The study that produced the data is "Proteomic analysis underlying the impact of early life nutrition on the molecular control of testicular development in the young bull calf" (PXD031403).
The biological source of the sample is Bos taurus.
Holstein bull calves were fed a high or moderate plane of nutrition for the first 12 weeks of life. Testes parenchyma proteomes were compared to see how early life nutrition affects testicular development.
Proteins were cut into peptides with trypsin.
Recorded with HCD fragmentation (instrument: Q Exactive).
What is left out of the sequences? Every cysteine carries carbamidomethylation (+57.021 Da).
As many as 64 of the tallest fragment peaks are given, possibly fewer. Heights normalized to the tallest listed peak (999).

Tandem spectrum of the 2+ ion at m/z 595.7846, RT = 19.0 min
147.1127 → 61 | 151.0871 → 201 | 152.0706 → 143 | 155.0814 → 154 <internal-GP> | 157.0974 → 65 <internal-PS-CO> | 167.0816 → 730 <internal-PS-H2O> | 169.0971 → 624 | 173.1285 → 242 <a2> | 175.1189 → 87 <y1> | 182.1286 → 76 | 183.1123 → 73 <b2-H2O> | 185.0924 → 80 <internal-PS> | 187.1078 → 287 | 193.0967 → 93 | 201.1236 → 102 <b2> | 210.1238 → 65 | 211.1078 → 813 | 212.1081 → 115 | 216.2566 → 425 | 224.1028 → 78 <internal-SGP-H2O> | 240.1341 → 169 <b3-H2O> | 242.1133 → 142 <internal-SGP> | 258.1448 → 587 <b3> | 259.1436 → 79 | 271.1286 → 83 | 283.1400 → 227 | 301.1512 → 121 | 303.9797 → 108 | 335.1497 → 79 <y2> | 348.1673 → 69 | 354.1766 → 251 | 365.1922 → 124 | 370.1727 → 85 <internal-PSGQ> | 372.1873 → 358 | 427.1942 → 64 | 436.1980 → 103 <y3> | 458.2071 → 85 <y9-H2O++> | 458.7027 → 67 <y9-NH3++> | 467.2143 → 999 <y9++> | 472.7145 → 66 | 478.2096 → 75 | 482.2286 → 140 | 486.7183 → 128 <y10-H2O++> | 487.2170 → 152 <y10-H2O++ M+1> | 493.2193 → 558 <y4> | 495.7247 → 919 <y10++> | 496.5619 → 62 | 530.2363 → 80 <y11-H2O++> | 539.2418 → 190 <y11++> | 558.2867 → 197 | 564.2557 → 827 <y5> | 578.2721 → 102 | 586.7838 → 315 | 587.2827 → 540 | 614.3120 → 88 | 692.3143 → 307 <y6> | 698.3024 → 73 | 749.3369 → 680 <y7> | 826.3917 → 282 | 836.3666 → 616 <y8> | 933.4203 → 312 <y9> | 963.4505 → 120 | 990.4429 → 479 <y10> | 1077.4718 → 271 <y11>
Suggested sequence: LSGPSGQAGTCR (near certain)
Modified residues: only the fixed ones
Formula: C46H79N17O18S
Theoretical neutral mass: 1189.5510 Da
Precursor error: +3.1 ppm
Bond coverage: 11 of 11
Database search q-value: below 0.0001
Protein: AHNAK nucleoprotein (AHNAK, A0A3Q1NE82)
Measured neutral mass: 1189.555 Da